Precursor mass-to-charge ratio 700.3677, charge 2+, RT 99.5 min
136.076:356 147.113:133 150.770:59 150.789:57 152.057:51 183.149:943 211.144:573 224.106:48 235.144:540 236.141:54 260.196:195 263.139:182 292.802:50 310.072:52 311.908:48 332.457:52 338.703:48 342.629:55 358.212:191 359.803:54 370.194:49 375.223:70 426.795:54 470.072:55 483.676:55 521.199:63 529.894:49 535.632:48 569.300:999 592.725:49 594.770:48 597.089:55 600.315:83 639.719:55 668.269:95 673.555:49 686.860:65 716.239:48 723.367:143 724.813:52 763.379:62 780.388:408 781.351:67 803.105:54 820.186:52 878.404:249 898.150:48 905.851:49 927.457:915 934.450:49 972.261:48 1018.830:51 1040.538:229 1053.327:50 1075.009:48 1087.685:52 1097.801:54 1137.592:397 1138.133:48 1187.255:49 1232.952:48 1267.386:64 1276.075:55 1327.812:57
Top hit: YVPLFGGGAYDIK
Confidence: secure, 99%
Modified residues: none; Mass error: +1.8 ppm; Bonds covered: 8 of 12; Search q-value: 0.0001; Organism: Chlamydomonas reinhardtii; Neutral mass: 1398.721 Da
Fragment matches: 136.076 = imm(Y), 147.113 = y(1)+, 183.149 = int PL-CO, 211.144 = int PL, 235.144 = a(2)+, 260.196 = y(2)+, 263.139 = b(2)+, 358.212 = int PLF, 375.223 = y(3)+, 569.300 = y(11)++, 723.367 = y(7)+, 780.388 = y(8)+, 927.457 = y(9)+, 1040.538 = y(10)+, 1137.592 = y(11)+

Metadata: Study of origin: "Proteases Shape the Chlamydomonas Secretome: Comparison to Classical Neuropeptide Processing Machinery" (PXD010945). The sample was prepared from Chlamydomonas reinhardtii. Conditions of this sample: material: soluble secretome of mating gametes; extract: SDS-PAGE gel slice, tryptic digest. Enzymatic digestion was performed using trypsin. Recorded on Orbitrap Fusion.